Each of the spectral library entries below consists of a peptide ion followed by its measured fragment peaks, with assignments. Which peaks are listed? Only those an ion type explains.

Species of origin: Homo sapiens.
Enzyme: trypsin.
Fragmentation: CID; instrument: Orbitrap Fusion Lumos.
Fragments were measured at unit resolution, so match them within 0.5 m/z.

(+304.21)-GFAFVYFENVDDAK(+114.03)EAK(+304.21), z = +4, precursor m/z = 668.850
451.3 1.000 "y1"
452.1 0.147 "y1 13C"
522.3 0.772 "y2"
523.3 0.186 "y2 13C"
580.3 0.125 "b3"
597.7 0.311 "y7 2+"
633.1 0.215 "b8 2+ or y3-H2O"
647.2 0.143 "y8 2+"
651.2 0.726 "y3"
652.1 0.235 "y3 13C"
690.2 0.096 "b9 2+"
704.1 0.182 "y9 2+"
727.3 0.213 "b4"
739.8 0.638 "b10 2+"
768.8 0.133 "y10 2+"
826.3 0.458 "b5"
827.3 0.179 "b5 13C"
842.3 0.165 "y11 2+"
989.3 0.253 "b6"
990.3 0.110 "b6 13C"
Reliability: very likely, 90%